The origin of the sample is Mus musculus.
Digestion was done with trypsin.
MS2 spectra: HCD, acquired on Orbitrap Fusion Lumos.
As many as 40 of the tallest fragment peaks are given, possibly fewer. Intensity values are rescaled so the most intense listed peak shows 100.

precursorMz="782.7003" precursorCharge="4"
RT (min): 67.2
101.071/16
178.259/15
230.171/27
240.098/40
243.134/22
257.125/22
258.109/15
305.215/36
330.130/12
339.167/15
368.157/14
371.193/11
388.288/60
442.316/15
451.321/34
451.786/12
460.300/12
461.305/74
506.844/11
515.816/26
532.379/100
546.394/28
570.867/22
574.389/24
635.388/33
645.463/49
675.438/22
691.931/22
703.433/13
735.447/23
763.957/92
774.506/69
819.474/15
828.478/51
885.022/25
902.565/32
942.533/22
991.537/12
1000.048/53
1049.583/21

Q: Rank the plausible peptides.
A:
* VK[TMTpro]LEQQVDDLEGSLEQEK[TMTpro]K[TMTpro] (firm)

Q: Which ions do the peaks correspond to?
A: {"imm. Q": 101.071, "internal-EQ-H2O": 240.098, "internal-LE": 243.134, "internal-QQ": 257.125, "internal-EQ": 258.109, "intact tag": 305.215, "internal-VDD": 330.130, "internal-LEQ": 371.193, "y2++": 442.316, "y1": 451.321, "b5++": 451.786, "b6++": 515.816, "b2": 532.379, "internal-K[TMTpro]L": 546.394, "y4++": 570.867, "y5++": 635.388, "b3": 645.463, "internal-K[TMTpro]LE": 675.438, "y6++": 691.931, "y7++": 735.447, "y8++": 763.957, "b4": 774.506, "y9-H2O++": 819.474, "y9++": 828.478, "y10++": 885.022, "b5": 902.565, "y11++": 942.533, "y12-NH3++": 991.537, "y12++": 1000.048, "y13++": 1049.583}

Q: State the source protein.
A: Myosin-6 (Myh6, Q02566), residues 1027 to 1045; the same sequence is also encoded elsewhere (other genes: 1).